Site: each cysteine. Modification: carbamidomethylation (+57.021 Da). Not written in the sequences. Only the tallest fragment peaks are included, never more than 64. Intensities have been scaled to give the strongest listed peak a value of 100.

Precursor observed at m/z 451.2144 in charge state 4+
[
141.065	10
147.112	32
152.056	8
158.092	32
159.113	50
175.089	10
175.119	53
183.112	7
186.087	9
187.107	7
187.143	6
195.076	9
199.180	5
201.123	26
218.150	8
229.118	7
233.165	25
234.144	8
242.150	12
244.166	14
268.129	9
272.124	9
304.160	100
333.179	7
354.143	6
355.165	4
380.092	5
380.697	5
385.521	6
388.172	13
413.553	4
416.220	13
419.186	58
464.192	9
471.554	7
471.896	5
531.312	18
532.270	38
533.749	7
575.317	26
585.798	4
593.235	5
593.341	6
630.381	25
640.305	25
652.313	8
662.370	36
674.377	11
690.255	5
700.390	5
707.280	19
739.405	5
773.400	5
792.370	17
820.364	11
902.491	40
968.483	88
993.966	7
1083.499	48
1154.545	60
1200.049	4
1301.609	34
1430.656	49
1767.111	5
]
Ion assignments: 175.119 y1 +R; 380.697 y5²⁺; 968.483 y7 +AH; 1083.499 y8 +D; 1154.545 y9 +A; 385.521 y9³⁺; 1301.609 y10 +F; 1430.656 y11 +E; 186.087 b2 +NA; 533.749 y8-NH3²⁺; 355.165 b4-NH3; 158.092 a2
ID: NASVEFADAHDRWQR
Certainty: 0.99
Intensity explained: 33%
Backbone bonds with an ion: 8 of 14
Protein: Acetyl-CoA carboxylase (pod-2, H2L0M0)
Position in protein: 2036-2050
Organism: Caenorhabditis elegans
Observed mass: 1800.828 Da
Order not fixed by the main ion series: N1-A2, S3-V4, A9-H10, D11-Q14

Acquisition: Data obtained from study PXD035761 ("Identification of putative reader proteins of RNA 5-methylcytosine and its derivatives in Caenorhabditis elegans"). Biological source: Caenorhabditis elegans. Recorded for this sample: material: whole worm lysate, RNA bait pulldown; time: gravid adult; medium: NGM plates with E. coli HB101. Proteolytic enzyme: trypsin. Acquired on Q Exactive. The peak lists were processed by MaxQuant, which moves fragments of known charge to their 1+ m/z.